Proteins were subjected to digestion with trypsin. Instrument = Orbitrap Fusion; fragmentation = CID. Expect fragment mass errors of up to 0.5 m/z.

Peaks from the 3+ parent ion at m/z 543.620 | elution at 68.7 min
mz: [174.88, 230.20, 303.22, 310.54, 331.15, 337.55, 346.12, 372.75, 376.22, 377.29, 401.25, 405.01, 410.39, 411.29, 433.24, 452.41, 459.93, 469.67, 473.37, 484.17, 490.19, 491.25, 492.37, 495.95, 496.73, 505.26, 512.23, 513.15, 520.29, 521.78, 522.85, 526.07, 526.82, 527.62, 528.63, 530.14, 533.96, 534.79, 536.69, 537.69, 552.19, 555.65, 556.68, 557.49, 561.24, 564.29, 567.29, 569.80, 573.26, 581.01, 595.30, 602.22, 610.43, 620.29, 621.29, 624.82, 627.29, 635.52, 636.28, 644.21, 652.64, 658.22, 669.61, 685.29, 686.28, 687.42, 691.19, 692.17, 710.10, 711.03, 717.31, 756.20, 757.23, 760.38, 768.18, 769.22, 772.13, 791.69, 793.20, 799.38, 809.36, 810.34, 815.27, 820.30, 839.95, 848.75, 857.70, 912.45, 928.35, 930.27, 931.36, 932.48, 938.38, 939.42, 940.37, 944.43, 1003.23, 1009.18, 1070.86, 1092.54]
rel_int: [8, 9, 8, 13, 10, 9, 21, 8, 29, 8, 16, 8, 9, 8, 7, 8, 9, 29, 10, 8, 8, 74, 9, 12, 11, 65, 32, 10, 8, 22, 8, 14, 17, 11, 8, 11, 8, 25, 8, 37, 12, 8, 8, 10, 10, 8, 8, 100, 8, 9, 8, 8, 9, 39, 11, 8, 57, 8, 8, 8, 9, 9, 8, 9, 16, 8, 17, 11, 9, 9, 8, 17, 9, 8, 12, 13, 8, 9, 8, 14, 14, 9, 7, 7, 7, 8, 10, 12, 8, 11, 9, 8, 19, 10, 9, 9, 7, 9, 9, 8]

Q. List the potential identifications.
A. AHFGLPSVEAEDK[TMT6plex] 0.99

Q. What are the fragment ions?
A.
376.22: y1
377.29: y1 M+1
405.01: b8++
469.67: b9++
491.25: y2
492.37: y2 M+1
505.26: b10++
537.69: precursor-H2O+++
552.19: y8++
569.80: b11++
602.22: y3-H2O
620.29: y3
621.29: y3 M+1
627.29: b12++
691.19: y4
809.36: b8
810.34: b8 M+1
820.30: y5
938.38: b9
939.42: b9 M+1

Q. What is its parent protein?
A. AP-1 complex subunit mu-1 (AP1M1, Q9BXS5), residues 358 to 370.